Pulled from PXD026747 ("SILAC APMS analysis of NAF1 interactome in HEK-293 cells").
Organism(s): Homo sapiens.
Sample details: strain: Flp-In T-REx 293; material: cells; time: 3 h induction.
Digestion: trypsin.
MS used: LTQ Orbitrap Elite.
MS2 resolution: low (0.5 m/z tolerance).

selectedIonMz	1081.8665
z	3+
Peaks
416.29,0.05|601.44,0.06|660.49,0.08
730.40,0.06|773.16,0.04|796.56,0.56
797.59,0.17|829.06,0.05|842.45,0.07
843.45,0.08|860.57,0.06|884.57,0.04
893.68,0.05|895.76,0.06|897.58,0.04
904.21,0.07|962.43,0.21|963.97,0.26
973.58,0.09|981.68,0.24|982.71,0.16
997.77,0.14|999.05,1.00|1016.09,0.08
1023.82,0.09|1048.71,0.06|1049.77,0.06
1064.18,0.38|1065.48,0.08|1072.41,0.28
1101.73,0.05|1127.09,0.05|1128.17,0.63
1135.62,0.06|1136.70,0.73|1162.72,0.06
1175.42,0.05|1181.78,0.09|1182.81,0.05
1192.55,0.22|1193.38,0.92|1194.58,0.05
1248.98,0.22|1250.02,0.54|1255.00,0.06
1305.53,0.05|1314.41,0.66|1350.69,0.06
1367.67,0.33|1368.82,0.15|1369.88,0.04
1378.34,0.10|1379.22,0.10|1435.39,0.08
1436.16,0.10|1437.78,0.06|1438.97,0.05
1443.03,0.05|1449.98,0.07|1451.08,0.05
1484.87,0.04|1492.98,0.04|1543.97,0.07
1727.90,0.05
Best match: ASTDNEELLQFPLELC(+57.02)SDSLPSHPFPPAK(+4.03)
Conf.: very strong
Elemental formula: C144H215[2H]4N35O48S
Protein match: C2 domain-containing protein 5 (C2CD5, Q86YS7)
Neutral mass: 3242.578 Da
Marked peaks: 1072.41 = y19 2+, 981.68 = y9, 1192.55 = y21 2+, 1248.98 = y22 2+, 797.59 = y7, 982.71 = y9 iso1, 1378.34 = y24 2+, 1181.78 = y11, 973.58 = b9, 660.49 = y6, 843.45 = b8-NH3, 1435.39 = y25 2+, 842.45 = b8-H2O, 860.57 = b8, 730.40 = b7-NH3, 893.68 = y16 2+, 829.06 = y15 2+, 1101.73 = b10, 416.29 = y4, 1182.81 = y11 iso1, 884.57 = y8, 1492.98 = y26 2+